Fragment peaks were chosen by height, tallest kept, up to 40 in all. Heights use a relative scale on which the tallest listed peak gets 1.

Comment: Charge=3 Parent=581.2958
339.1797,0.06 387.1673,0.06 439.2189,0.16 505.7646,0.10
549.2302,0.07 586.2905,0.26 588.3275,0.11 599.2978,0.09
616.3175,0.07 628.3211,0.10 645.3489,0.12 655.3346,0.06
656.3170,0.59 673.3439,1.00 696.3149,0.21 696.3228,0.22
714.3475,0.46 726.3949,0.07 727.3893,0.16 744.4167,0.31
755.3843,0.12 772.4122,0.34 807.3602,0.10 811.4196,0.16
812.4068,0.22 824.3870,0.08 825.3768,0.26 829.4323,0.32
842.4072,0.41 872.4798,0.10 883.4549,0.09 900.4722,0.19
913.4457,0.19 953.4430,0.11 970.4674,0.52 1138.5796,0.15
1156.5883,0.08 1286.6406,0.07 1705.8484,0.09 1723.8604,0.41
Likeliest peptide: QARPYGVGAQQFYEK
P(correct): 99%
PTMs: none | Chemical formula: C79H116N22O23 | Calculated mass: 1740.8584 Da | Precursor error: +4.1 ppm | Explained intensity: 80% | Backbone bonds with an ion: 8 of 14 | Precursor neutral mass: 1740.866 Da | Residues whose order the peaks leave open: Q1-Y5, Y13-K15
Peak labels:
| m/z | ion |
|---|---|
| 439.22 | y3 |
| 586.29 | y4 |
| 714.35 | y5 |
| 842.41 | y6 |
| 913.45 | y7 |
| 970.47 | y8 |
| 616.32 | b5 |
| 673.34 | b6 |
| 772.41 | b7 |
| 829.43 | b8 |
| 900.47 | b9 |
| 1156.59 | b11 |
| 825.38 | y6-NH3 |
| 953.44 | y8-NH3 |
| 339.18 | b3-NH3 |
| 599.30 | b5-NH3 |
| 655.33 | b6-H2O |
| 656.32 | b6-NH3 |
| 755.38 | b7-NH3 |
| 811.42 | b8-H2O |
| 812.41 | b8-NH3 |
| 505.76 | b10-H2O++ |
| 1138.58 | b11-H2O |
| 1286.64 | b12-NH3 |
| 588.33 | a5 |
| 645.35 | a6 |
| 744.42 | a7 |
| 872.48 | a9 |

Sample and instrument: The protease used was trypsin. MS used: timsTOF Pro.